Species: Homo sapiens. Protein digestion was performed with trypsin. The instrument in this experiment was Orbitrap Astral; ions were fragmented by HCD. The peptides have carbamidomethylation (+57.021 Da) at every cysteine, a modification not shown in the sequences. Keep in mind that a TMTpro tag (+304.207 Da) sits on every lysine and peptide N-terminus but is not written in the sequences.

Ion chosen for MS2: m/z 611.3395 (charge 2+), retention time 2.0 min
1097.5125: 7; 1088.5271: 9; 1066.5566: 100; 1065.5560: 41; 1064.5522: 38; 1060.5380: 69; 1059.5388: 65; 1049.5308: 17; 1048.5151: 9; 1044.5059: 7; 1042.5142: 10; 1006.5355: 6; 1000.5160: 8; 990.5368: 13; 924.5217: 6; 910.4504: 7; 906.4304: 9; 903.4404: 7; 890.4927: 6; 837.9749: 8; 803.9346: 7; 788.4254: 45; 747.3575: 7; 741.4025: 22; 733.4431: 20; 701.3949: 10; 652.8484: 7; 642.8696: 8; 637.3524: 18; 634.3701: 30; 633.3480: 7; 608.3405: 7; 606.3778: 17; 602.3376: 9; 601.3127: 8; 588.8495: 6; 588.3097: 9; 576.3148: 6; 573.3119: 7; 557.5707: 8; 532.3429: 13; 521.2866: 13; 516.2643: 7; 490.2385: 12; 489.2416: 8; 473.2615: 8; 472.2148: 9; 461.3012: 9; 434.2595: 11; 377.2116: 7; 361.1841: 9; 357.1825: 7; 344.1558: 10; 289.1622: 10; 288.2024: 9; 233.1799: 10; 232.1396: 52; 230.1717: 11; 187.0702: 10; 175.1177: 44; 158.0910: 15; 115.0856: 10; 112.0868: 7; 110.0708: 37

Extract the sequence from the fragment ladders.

Taking the precursor at m/z 611.3395 with its charge of 2+, we get a neutral mass of 1220.664 Da.

For the y series, read from the C-terminus and start from water plus a proton (19.018):
y1 175.1177: +156.0999 = R
y2 232.1396: +57.0219 = G
y3 361.1841: +129.0445 = E
y4 489.2416: +128.0575 = Q
y5 588.3097: +99.0681 = V
y6 701.3949: +113.0852 = L/I
y7 788.4254: +87.0305 = S
Taking the last y ion from MH+ leaves 433.25 = E with the terminal +304.21

b series, read from the N-terminus, beginning at a proton (1.007):
b1 434.2595: +433.2522 = E with the terminal +304.21
b2 521.2866: +87.0271 = S
b3 634.3701: +113.0835 = L/I
b4 733.4431: +99.0730 = V
b6 990.5368: +257.0937 = maybe C(+57.02) + P, or E + Q; order not shown
Going from the last b ion to the whole peptide (MH+ minus water): 213.12 = maybe G + R, or N + V; order not shown

The peptide ESLVQEGR is the match, with a theoretical mass of 1220.669 Da. Note that the steps do not separate L from I.

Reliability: almost certain
Interpreted peaks: 175.12 [y1] | 232.14 [y2] | 361.18 [y3] | 489.24 [y4] | 588.31 [y5] | 701.39 [y6] | 788.43 [y7] | 434.26 [b1] | 521.29 [b2] | 634.37 [b3] | 733.44 [b4] | 990.54 [b6] | 158.09 [y1-17] | 344.16 [y3-17] | 472.21 [y4-17] | 606.38 [a3] | 602.34 [parent-18^2] | 112.09 [immonium R-17]